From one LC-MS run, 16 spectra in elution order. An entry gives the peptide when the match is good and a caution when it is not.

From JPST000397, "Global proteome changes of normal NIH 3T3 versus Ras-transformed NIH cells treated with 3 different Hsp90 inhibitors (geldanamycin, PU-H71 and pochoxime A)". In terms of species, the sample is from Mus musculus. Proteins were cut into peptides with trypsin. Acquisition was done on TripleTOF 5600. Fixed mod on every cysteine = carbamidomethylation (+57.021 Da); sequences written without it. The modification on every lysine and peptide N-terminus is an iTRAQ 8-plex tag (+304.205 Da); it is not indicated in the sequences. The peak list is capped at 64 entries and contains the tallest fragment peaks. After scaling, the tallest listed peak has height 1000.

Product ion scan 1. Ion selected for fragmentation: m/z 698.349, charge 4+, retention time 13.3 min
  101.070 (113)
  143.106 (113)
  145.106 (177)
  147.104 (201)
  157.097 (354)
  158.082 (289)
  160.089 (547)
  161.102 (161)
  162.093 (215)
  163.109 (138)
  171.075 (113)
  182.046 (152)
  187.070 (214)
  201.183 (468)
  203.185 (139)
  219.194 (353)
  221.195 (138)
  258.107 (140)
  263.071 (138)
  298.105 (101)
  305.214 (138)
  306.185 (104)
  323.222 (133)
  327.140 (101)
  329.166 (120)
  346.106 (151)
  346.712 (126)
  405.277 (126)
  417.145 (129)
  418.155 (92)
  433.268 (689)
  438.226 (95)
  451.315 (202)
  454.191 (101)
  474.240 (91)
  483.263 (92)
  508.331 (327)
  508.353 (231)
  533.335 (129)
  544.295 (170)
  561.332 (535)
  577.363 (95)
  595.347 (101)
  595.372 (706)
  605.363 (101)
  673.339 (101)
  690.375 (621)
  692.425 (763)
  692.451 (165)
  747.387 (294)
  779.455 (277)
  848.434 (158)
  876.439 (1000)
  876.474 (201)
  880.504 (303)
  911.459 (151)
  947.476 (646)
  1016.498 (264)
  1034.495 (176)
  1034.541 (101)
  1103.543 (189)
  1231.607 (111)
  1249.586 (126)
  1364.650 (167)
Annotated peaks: 876.439 is b5, 692.425 is y4, 595.372 is y3, 433.268 is b1, 947.476 is b6, 690.375 is b3, 561.332 is b2, 508.331 is y2, 880.504 is y6, 747.387 is b4, 779.455 is y5, 1016.498 is b7-H2O, 187.070 is EG internal, 451.315 is y1, 1103.543 is b8-H2O, 1034.495 is b7, 544.295 is b2-NH3, 1364.650 is b10, 258.107 is QE internal, 263.071 is DM(+15.99) internal, 305.214 is whole tag, 533.335 is a2, 346.712 is y4++, 405.277 is a1, 1249.586 is b9, 101.070 is Q immonium, 1231.607 is b9-H2O, 673.339 is b3-NH3, 577.363 is y3-H2O, 418.155 is SSQD internal
Candidate sequences:
1. QQEGEASSQDM(+15.99)TAQVTSPSGK, very strong, 99%

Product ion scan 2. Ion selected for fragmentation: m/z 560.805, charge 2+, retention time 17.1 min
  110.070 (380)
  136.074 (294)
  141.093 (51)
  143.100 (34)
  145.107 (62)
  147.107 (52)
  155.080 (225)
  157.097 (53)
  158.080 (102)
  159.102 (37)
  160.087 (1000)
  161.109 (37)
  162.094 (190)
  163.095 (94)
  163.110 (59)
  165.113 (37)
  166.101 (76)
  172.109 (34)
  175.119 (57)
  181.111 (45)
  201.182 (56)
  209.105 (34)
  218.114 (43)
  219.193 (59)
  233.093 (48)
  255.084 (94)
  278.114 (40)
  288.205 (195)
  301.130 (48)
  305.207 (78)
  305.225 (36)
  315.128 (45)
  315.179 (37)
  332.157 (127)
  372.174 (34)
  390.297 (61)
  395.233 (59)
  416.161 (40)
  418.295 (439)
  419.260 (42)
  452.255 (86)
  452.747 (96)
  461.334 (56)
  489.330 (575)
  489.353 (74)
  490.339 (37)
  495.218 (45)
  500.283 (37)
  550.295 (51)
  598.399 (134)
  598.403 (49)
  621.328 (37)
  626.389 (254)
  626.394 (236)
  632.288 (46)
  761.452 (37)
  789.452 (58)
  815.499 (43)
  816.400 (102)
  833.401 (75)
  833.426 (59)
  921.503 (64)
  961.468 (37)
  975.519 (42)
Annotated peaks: 288.205 is y2, 816.400 is b5-NH3, 833.401 is b5, 175.119 is y1, 550.295 is b2, 419.260 is b1, 621.328 is b3, 500.283 is y4
Candidate sequences:
1. NMAPDLR, strong, 90%

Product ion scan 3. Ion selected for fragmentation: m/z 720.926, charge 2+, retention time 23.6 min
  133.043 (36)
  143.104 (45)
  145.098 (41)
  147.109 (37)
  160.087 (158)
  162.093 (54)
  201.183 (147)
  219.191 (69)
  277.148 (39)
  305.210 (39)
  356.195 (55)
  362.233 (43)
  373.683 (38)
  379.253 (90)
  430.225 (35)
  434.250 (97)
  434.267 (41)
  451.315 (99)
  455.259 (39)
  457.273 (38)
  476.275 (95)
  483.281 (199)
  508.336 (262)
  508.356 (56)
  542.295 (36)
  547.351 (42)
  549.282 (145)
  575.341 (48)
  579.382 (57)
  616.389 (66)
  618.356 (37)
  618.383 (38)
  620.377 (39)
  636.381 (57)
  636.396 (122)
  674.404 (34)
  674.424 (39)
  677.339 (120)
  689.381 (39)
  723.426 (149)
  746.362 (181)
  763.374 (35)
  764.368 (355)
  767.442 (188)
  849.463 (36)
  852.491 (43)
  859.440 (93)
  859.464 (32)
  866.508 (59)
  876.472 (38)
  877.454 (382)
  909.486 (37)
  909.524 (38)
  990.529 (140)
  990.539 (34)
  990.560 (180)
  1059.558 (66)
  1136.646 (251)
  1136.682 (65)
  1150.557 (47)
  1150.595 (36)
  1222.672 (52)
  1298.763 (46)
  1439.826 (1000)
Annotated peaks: 767.442 is y7, 476.275 is b2, 866.508 is y8, 356.195 is y3-NH3, 575.341 is b3, 362.233 is b1, 547.351 is a3, 305.210 is whole tag, 674.404 is b4
Candidate sequences:
1. GNVVPSPLPTR, moderate, 75%
2. EDSQILK, very weak, 5%

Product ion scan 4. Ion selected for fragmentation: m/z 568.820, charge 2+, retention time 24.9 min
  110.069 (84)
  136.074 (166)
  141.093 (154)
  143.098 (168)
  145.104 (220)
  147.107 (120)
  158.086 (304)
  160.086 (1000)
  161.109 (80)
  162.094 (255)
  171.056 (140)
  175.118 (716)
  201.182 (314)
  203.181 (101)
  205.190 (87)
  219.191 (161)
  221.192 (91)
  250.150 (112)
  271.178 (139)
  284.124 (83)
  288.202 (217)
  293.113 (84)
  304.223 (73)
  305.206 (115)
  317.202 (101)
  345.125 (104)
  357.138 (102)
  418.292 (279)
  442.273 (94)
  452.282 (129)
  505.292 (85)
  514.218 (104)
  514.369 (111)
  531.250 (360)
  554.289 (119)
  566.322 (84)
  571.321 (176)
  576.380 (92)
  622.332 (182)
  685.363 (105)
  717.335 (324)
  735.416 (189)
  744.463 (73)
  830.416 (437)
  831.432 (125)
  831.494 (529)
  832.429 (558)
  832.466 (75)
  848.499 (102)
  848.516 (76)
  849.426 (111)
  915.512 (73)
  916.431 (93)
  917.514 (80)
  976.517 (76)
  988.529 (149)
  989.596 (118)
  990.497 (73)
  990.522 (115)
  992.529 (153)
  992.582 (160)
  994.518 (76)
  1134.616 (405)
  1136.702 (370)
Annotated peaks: 175.118 is y1, 832.429 is b5-NH3, 288.202 is y2, 571.321 is y5, 271.178 is y2-NH3, 452.282 is b1, 831.432 is b5-H2O, 554.289 is y5-NH3, 849.426 is b5, 685.363 is y6, 566.322 is b2, 284.124 is PGE internal
Candidate sequences:
1. FNPGELR, strong, 85%

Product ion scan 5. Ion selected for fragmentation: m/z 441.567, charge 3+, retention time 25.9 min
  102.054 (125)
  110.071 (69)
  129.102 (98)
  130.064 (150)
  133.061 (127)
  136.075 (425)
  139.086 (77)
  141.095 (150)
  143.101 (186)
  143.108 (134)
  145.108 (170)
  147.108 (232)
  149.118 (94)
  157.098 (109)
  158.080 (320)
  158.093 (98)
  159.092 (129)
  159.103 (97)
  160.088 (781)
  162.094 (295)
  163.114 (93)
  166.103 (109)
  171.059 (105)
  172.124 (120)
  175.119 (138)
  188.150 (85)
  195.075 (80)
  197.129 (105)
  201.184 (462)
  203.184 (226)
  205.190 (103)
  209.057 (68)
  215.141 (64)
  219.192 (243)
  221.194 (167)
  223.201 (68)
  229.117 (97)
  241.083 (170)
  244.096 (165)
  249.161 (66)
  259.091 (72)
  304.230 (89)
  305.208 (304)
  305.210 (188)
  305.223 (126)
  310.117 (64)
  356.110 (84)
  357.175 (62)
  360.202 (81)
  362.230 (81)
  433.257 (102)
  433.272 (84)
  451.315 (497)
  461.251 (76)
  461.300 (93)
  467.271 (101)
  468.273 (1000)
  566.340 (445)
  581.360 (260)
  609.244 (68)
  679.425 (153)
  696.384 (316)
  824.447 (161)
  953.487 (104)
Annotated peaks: 305.210 is whole tag, 175.119 is y1, 159.092 is W immonium, 158.093 is y1-NH3, 433.272 is b1, 360.202 is y3, 461.251 is y4
Candidate sequences:
1. QWGWTQGR, strong, 90%

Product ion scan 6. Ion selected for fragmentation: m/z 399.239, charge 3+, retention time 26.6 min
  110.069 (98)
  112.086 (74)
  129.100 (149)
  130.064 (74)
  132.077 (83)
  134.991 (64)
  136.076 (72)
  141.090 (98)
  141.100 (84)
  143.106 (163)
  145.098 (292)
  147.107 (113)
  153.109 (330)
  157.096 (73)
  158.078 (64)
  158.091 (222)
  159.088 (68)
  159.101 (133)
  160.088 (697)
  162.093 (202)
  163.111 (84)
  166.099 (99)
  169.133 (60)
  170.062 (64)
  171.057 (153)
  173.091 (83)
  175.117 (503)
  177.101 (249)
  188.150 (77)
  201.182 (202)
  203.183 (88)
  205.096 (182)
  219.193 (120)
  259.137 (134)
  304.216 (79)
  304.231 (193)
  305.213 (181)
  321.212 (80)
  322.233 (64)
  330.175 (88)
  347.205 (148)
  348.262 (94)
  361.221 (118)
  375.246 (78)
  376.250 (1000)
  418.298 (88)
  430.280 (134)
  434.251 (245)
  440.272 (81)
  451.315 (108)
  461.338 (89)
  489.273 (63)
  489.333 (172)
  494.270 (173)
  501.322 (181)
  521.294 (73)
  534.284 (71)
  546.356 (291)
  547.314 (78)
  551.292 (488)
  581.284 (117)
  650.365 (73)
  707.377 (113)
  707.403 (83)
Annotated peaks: 376.250 is b1, 175.117 is y1, 551.292 is y5, 546.356 is b3, 158.091 is y1-NH3, 305.213 is whole tag, 494.270 is y4, 489.333 is b2, 347.205 is y3, 259.137 is y2-NH3, 707.377 is y7, 461.338 is a2, 330.175 is y3-NH3, 112.086 is R-NH3 immonium, 650.365 is y6
Candidate sequences:
1. ALGVGFATR, very strong, 99%

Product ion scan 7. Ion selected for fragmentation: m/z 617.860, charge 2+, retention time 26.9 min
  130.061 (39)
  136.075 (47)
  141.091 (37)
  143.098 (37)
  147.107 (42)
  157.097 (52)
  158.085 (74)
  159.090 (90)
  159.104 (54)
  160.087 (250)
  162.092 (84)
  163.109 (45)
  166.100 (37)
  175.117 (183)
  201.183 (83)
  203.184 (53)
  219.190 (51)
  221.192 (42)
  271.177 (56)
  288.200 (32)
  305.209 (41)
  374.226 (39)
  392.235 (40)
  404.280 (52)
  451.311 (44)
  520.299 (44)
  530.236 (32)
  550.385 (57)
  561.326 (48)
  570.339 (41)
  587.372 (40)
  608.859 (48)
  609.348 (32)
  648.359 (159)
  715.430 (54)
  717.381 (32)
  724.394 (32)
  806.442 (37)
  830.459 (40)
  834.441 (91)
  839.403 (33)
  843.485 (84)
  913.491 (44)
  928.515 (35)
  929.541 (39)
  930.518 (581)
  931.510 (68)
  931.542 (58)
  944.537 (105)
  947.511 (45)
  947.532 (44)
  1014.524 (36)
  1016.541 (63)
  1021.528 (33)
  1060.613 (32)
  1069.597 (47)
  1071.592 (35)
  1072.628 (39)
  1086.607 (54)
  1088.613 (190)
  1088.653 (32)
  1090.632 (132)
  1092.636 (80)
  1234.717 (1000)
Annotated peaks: 1234.717 is parent, 175.117 is y1, 648.359 is b3, 834.441 is b4, 159.090 is W immonium, 843.485 is y6, 271.177 is y2-NH3, 715.430 is y5, 608.859 is parent-H2O++, 520.299 is b2, 947.532 is b5, 570.339 is y4-NH3, 587.372 is y4, 806.442 is a4, 288.200 is y2, 609.348 is parent-NH3++, 1060.613 is b6
Candidate sequences:
1. SQQWLLR, very strong, 99%

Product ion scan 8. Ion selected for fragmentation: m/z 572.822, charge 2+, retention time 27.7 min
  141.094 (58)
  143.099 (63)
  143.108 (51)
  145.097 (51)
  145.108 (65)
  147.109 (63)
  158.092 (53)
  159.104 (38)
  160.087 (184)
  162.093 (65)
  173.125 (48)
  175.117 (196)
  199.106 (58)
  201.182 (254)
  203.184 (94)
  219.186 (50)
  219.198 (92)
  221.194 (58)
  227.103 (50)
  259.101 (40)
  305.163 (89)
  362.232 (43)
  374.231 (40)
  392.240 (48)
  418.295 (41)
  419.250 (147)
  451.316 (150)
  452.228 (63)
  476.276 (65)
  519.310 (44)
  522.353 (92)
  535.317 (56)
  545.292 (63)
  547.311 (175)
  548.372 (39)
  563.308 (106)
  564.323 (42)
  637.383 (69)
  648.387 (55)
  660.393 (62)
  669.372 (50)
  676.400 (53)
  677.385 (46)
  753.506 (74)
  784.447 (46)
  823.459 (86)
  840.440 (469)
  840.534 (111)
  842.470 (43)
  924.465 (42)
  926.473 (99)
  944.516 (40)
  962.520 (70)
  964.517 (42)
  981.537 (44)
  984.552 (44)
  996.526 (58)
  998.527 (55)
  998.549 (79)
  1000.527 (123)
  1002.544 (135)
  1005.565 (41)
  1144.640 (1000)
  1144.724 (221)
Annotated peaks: 1144.640 is parent, 175.117 is y1, 563.308 is b3, 305.163 is y2-NH3, 823.459 is b5, 476.276 is b2, 452.228 is y3-NH3, 545.292 is b3-H2O, 535.317 is a3, 158.092 is y1-NH3, 676.400 is b4, 669.372 is y5, 362.232 is b1
Candidate sequences:
1. GNSLFFR, strong, 90%

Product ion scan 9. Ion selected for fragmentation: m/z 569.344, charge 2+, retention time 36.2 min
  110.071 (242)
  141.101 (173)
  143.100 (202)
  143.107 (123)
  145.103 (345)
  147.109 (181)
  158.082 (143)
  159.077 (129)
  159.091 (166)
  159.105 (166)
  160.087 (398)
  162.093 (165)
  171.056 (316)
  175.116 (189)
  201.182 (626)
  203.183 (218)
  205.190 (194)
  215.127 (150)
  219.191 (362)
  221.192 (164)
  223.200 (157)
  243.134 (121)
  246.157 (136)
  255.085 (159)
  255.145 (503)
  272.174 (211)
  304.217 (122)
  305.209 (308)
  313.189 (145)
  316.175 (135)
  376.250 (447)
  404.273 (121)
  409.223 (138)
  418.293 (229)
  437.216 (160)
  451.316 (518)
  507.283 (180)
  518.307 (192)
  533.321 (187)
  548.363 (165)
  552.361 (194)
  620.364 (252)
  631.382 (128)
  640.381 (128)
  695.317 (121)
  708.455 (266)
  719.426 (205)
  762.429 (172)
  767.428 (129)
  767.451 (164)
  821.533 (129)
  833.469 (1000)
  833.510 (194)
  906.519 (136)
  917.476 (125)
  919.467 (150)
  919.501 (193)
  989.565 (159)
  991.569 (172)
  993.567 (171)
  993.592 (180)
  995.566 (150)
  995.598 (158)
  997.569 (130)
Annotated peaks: 255.145 is y2-NH3, 376.250 is b1, 305.209 is whole tag, 620.364 is b3, 272.174 is y2, 518.307 is y4, 175.116 is y1, 507.283 is b2, 762.429 is y6, 767.451 is b4, 631.382 is y5
Candidate sequences:
1. AMLFVPR, strong, 90%

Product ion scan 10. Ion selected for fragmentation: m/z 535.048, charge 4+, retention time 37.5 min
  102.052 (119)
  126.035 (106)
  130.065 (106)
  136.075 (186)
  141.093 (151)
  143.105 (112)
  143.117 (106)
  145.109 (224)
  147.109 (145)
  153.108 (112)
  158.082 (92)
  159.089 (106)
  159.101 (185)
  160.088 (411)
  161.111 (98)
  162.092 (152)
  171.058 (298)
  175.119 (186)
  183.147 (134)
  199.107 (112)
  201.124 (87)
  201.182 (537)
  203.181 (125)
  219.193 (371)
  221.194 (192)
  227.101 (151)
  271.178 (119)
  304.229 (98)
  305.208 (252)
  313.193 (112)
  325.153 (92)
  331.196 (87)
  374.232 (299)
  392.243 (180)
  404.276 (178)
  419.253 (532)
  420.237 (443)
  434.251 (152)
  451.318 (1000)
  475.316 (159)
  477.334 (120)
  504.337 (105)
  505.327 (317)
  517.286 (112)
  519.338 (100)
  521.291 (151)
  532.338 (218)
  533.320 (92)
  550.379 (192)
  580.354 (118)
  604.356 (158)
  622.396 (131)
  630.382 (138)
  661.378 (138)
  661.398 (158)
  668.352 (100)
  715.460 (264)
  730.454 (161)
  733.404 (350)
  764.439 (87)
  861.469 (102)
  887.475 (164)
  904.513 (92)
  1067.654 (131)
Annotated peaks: 451.318 is y1, 419.253 is b1, 305.208 is whole tag, 532.338 is b2, 550.379 is y2, 887.475 is b5, 661.378 is b3, 159.089 is W immonium, 504.337 is a2
Candidate sequences:
1. NLEPEWAAAATEVK, strong, 90%

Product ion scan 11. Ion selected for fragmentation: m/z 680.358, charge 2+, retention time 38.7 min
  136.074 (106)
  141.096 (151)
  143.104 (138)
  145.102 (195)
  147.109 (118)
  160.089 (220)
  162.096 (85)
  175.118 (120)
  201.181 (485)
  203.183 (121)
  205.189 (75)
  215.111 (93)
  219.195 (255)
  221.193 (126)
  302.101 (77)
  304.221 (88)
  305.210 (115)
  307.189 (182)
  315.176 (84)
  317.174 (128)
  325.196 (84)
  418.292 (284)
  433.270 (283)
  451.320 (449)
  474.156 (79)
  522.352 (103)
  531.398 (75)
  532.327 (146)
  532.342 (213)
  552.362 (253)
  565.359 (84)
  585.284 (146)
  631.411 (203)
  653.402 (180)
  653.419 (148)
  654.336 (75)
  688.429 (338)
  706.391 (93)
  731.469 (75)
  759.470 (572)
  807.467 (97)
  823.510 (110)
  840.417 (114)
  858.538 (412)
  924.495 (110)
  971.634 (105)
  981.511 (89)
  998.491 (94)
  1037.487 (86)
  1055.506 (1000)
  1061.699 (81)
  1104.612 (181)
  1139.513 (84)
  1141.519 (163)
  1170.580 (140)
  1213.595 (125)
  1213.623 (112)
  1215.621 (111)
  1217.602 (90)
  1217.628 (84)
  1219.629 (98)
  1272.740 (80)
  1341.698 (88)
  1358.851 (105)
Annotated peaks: 175.118 is y1, 840.417 is y7, 924.495 is b6, 998.491 is y9, 215.111 is y2-NH3, 706.391 is b4, 981.511 is b7, 654.336 is y6
Candidate sequences:
1. GGTWFAGFGR, strong, 90%

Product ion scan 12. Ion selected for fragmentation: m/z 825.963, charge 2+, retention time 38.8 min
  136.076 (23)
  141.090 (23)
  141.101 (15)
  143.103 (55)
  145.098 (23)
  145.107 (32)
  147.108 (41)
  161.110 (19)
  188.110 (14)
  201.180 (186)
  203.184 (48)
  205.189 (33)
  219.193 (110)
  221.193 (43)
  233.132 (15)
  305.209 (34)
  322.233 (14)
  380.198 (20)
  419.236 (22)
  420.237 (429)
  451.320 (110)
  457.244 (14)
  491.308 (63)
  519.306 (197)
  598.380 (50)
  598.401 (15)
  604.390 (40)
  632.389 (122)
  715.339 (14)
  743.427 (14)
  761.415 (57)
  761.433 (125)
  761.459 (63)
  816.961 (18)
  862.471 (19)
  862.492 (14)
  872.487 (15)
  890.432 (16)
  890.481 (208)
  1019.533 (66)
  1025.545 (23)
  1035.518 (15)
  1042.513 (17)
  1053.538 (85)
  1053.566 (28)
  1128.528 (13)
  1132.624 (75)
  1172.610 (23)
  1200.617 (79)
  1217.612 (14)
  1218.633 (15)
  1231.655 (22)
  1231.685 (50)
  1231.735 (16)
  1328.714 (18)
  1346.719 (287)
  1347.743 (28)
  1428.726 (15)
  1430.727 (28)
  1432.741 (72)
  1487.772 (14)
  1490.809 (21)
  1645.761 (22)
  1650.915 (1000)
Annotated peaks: 1650.915 is parent, 420.237 is b1, 890.481 is b5, 519.306 is b2, 761.433 is b4, 632.389 is b3, 451.320 is y1, 1053.538 is b6, 1200.617 is b7, 1132.624 is y6, 1019.533 is y5, 761.459 is y3, 491.308 is a2, 598.380 is y2, 1231.685 is y7, 604.390 is a3, 136.076 is Y immonium, 1025.545 is a6, 1172.610 is a7, 816.961 is parent-H2O++, 872.487 is y4-H2O, 1035.518 is b6-H2O, 743.427 is b4-H2O
Candidate sequences:
1. DVIEEYFK, very strong, 99%

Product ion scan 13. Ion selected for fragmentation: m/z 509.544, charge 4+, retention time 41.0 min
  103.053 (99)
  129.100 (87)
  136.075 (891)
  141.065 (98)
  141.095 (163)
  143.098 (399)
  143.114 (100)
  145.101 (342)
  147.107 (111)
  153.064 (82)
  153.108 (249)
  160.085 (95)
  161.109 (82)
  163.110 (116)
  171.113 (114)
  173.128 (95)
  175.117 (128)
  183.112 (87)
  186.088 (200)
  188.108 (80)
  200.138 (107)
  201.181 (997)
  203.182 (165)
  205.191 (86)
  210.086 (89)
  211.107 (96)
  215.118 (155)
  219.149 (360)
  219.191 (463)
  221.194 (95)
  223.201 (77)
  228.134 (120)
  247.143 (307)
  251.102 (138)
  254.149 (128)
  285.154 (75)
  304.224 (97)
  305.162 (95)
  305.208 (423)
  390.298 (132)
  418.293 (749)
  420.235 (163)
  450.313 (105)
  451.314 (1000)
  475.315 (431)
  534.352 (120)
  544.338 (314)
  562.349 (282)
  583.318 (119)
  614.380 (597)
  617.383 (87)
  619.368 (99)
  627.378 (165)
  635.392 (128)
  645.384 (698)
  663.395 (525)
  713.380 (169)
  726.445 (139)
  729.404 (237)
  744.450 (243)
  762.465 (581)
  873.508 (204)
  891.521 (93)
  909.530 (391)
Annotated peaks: 451.314 is y1, 136.075 is Y immonium, 418.293 is b1, 645.384 is b4-H2O, 614.380 is y2, 762.465 is b5, 663.395 is b4, 475.315 is b2, 305.208 is whole tag, 909.530 is b6, 219.149 is VF-CO internal, 544.338 is b3-H2O, 247.143 is VF internal, 562.349 is b3, 744.450 is b5-H2O, 729.404 is y3, 186.088 is AN internal, 390.298 is a1, 228.134 is NL internal, 534.352 is a3, 171.113 is VA internal, 200.138 is NL-CO internal, 891.521 is b6-H2O, 285.154 is VAN internal
Candidate sequences:
1. LGSTVFVANLDYK, very strong, 99%

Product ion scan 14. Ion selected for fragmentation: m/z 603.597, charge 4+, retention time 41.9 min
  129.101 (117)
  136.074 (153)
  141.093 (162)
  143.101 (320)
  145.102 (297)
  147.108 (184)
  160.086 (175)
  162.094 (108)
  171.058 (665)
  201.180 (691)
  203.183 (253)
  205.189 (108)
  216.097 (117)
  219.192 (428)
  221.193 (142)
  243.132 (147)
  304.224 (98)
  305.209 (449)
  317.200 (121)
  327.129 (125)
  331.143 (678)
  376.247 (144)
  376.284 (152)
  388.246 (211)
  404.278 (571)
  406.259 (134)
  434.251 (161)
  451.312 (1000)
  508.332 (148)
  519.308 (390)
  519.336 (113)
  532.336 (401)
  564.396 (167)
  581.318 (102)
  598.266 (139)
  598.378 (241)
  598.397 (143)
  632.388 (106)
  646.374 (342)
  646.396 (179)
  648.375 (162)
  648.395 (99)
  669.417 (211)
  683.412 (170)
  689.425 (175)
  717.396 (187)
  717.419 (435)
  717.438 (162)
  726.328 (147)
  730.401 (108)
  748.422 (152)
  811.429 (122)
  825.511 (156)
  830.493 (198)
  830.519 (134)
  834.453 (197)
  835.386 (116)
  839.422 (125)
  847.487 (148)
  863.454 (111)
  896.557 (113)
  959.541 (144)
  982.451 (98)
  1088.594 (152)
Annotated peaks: 451.312 is y1, 404.278 is b1, 305.209 is whole tag, 717.419 is b5, 532.336 is b2, 646.374 is b4, 598.378 is y2, 669.417 is y3, 830.493 is b6, 689.425 is a5, 825.511 is y5, 376.284 is a1, 1088.594 is b8, 959.541 is b7, 896.557 is y6
Candidate sequences:
1. VQGGALEESQLVAGVAFK, very strong, 99%

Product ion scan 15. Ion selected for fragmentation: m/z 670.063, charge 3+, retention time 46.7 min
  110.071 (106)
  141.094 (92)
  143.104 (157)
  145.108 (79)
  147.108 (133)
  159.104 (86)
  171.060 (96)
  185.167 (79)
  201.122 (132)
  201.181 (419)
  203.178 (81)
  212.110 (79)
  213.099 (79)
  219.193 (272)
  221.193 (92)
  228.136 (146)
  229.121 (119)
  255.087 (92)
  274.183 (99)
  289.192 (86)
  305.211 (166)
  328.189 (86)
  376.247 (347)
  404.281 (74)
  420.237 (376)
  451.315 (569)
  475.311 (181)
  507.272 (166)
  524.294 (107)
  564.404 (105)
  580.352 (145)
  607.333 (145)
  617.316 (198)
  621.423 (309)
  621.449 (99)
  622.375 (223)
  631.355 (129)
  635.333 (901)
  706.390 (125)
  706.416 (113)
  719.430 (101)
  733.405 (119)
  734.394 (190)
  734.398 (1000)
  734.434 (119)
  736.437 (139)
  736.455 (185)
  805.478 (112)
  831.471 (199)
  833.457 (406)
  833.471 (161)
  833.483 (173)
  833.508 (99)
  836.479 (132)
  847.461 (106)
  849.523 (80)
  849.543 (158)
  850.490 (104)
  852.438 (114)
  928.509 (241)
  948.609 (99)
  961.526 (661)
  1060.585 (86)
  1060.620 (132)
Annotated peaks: 734.398 is b4, 635.333 is b3, 961.526 is b6, 451.315 is y1, 420.237 is b1, 621.423 is y3, 617.316 is b3-H2O, 736.455 is y4, 305.211 is whole tag, 507.272 is b2, 833.471 is b5, 849.543 is y5, 228.136 is QV internal, 607.333 is a3, 201.122 is LD-CO internal, 229.121 is LD internal, 805.478 is a5, 564.404 is y2, 719.430 is y4-NH3, 948.609 is y6, 1060.585 is b7, 328.189 is VLD internal
Candidate sequences:
1. DSQVVQVVLDGLK, very strong, 99%

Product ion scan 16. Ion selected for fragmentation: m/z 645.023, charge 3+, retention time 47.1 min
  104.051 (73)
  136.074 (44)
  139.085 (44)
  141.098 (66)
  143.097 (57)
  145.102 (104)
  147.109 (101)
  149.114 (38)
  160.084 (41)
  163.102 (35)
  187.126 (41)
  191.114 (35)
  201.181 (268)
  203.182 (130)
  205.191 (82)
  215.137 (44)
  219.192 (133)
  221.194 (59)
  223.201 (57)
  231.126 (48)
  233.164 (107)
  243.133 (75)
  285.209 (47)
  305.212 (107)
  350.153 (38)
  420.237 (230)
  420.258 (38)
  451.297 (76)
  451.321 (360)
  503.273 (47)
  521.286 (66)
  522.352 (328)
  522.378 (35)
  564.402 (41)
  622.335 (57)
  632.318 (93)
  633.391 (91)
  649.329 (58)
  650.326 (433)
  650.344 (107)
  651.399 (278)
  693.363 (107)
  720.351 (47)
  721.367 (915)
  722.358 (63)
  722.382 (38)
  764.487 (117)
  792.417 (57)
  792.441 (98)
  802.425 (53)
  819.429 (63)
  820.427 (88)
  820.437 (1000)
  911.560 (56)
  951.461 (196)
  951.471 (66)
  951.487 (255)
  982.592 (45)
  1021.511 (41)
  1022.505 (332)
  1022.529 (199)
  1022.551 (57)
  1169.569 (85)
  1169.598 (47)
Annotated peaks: 820.437 is b5, 721.367 is b4, 650.326 is b3, 451.321 is y1, 1022.505 is b7, 522.352 is y2, 651.399 is y3, 420.237 is b1, 764.487 is y4, 305.212 is whole tag, 792.441 is a5, 632.318 is b3-H2O, 633.391 is y3-H2O, 1169.569 is b8, 243.133 is LE internal, 104.051 is M immonium, 521.286 is b2, 951.471 is b6, 622.335 is a3, 911.560 is y5, 802.425 is b5-H2O, 503.273 is b2-H2O, 982.592 is y6, 215.137 is LE-CO internal, 350.153 is MAF internal
Candidate sequences:
1. DTEAVMAFLEAK, very strong, 99%